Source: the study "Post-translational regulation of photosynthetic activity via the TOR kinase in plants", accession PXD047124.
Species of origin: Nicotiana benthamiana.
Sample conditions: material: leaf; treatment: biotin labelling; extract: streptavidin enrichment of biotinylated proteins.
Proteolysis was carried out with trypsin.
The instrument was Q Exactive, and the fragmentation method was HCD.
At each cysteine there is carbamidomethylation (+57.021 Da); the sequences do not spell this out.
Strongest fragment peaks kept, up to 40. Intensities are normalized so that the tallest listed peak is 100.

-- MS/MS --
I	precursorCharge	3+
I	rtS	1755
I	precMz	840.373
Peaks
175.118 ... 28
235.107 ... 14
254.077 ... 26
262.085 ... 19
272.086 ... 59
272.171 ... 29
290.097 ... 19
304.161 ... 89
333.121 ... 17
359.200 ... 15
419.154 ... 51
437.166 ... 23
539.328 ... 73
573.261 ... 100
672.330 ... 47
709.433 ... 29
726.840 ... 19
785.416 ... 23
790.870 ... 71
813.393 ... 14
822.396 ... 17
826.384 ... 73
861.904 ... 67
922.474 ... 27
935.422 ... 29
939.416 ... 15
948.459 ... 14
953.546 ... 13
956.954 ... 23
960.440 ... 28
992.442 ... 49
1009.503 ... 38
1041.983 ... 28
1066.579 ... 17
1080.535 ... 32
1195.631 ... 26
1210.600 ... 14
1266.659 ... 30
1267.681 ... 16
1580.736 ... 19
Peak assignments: 175.118 y1 | 304.161 y2 | 573.261 y5 | 672.330 y6 | 785.416 y7 | 922.474 y8 | 1009.503 y9 | 1080.535 y10 | 726.840 y13++ | 1580.736 y15 | 790.870 y15++ | 826.384 y16++ | 861.904 y17++ | 935.422 y18++ | 992.442 y19++ | 1041.983 y20++ | 290.097 b3 | 437.166 b4 | 960.440 y19-CH4SO++ | 272.086 b3-H2O | 419.154 b4-H2O | 235.107 internal SF | 262.085 internal NM(+15.99) | 333.121 internal NM(+15.99)A
Putative peptide: DSSFVNM(+15.99)AAGANEEASHLVGPDER
Conf.: secure
Could also be: none close
Mods: oxidation on M7
Molecular formula: C103H159N31O41S
Bonds covered: 16 of 23
Likely interfering peptide: ANTQAEDELGLPAVPR, charge 2, m/z 840.93; its peaks: 272.171 y2 | 539.328 y5 | 709.433 y7 | 1195.631 y11 | 1266.659 y12